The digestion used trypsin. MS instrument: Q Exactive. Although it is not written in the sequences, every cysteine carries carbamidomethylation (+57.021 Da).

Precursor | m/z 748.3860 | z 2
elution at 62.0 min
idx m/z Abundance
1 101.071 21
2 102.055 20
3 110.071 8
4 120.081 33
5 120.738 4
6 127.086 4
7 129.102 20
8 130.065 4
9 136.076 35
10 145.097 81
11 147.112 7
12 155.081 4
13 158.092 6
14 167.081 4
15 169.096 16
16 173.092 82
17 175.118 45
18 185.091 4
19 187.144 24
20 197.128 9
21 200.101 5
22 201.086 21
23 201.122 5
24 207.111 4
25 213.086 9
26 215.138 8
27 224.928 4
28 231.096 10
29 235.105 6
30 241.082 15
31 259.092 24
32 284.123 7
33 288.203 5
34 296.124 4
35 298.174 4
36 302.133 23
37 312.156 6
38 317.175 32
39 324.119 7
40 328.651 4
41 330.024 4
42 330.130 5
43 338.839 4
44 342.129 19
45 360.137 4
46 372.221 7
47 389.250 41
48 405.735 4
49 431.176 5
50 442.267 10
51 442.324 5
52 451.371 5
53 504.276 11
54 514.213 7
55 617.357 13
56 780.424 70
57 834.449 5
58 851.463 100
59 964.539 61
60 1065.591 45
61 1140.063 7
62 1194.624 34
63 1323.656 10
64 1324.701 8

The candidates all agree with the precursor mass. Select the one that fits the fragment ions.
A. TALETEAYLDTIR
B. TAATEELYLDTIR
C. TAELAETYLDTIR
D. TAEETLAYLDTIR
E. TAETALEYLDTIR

Answer: D, TAEETLAYLDTIR.

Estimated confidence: 99%
Marked peaks: 851.46 = y7; 173.09 = b2; 145.10 = a2; 780.42 = y6; 964.54 = y8; 175.12 = y1; 1065.59 = y9; 389.25 = y3; 136.08 = immonium Y; 1194.62 = y10; 187.14 = internal TL-28; 259.09 = internal EE; 302.13 = b3; 201.09 = internal AE; 102.06 = immonium E; 342.13 = internal EET-18; 241.08 = internal EE-18; 617.36 = y5; 504.28 = y4; 231.10 = internal ET; 1323.66 = y11; 213.09 = internal ET-18; 197.13 = internal TL-18; 215.14 = internal TL; 372.22 = y3-17; 514.21 = b5-18; 284.12 = b3-18; 235.11 = internal AY; 158.09 = y1-17; 834.45 = y7-17; 288.20 = y2; 330.13 = internal AEE; 431.18 = b4; 360.14 = internal EET; 155.08 = b2-18; 207.11 = internal AY-28